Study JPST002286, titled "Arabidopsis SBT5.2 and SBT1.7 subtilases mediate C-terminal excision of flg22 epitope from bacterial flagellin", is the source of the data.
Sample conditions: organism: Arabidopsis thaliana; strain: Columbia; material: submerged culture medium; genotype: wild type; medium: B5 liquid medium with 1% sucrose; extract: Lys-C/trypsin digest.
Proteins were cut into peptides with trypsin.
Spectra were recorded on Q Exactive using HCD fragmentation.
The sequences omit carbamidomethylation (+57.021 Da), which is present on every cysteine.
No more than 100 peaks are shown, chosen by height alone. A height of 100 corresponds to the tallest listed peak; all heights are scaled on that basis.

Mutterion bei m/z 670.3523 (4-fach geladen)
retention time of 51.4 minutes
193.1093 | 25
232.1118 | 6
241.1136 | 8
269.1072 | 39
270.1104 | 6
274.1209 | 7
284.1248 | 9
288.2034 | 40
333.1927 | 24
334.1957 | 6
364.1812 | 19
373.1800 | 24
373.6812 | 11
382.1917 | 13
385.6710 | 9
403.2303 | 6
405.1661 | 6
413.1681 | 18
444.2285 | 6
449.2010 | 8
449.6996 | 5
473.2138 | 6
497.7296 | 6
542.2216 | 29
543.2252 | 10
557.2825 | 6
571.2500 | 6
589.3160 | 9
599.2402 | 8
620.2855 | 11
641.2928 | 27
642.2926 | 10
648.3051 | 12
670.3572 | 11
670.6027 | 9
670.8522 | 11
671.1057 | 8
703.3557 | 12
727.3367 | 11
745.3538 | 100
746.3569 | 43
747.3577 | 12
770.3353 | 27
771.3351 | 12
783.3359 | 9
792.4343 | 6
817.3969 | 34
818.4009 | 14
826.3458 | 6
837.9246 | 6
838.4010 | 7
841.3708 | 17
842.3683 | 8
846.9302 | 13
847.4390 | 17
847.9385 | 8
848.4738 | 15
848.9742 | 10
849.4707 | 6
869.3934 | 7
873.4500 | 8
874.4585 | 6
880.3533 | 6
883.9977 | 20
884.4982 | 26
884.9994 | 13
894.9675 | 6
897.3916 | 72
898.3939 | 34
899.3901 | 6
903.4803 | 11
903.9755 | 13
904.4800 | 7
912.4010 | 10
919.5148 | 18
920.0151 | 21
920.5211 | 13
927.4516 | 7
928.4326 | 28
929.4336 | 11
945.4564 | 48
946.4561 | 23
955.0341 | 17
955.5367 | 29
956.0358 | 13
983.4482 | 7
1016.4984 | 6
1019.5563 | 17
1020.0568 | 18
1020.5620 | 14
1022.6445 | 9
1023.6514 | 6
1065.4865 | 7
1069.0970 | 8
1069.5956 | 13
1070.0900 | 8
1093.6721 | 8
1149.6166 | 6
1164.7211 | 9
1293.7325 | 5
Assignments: y2 +WK = 333.1927, y5 +GEE = 648.3051, y6 +P = 745.3538, y6++ = 373.1800, y7 +K = 873.4500, y14++ = 848.4738, y15++ +A = 883.9977, y16++ +A = 919.5148, y17++ +A = 955.0341, y18++ +E = 1019.5563, y19++ +V = 1069.0970, b2 +HM = 269.1072, b3 +L = 382.1917, b4 +C = 542.2216, b5 +V = 641.2928, b6 +E = 770.3353, b6++ = 385.6710, b7 +A = 841.3708, b8 +A = 912.4010, b9 +A = 983.4482, b15++ = 846.9302, b16++ +L = 903.4803, y3-H2O = 444.2285, y6-H2O = 727.3367, b3-H2O = 364.1812, b15-H2O++ = 837.9246, b16-NH3++ = 894.9675, a2 = 241.1136, p++++ = 670.3572, LC internal = 274.1209, PGE internal = 284.1248, MLC internal = 405.1661, PGEE internal = 413.1681, b2 isotope = 270.1104, y2 isotope = 334.1957, y6++ isotope = 373.6812, b4 isotope = 543.2252, b5 isotope = 642.2926, p++++ isotope = 670.6027, p++++ 2nd isotope = 670.8522, p++++ 3rd isotope = 671.1057, y6 isotope = 746.3569, y6 2nd isotope = 747.3577, b6 isotope = 771.3351, b7 isotope = 842.3683, b15++ isotope = 847.4390, b15++ 2nd isotope = 847.9385, y14++ isotope = 848.9742, y14++ 2nd isotope = 849.4707, y7 isotope = 874.4585, y15++ isotope = 884.4982, y15++ 2nd isotope = 884.9994, b16++ isotope = 903.9755, b16++ 2nd isotope = 904.4800, y16++ isotope = 920.0151, y16++ 2nd isotope = 920.5211, y17++ isotope = 955.5367, y17++ 2nd isotope = 956.0358, y18++ isotope = 1020.0568, y18++ 2nd isotope = 1020.5620, y19++ isotope = 1069.5956, y19++ 2nd isotope = 1070.0900
Best candidate: HMLCVEAAAIERPITLKPGEEWK (confidence 0.99)
PTMs: only the fixed ones; Theoretical neutral mass: 2677.3720 Da; Backbone bonds with an ion: 13 of 22; Stretches of unproven order: H1-M2, I10-T15, G19-E21, W22-K23
Probably mixed in: ATYHFYNPAQNNWDLR, 3+, precursor 670.65. Ions: y2 = 288.2034, y3 = 403.2303, b4 = 473.2138, b5 = 620.2855, y5 = 703.3557, y6 = 817.3969, b7 = 897.3916, y7 = 945.4564, y8 = 1016.4984, b9 = 1065.4865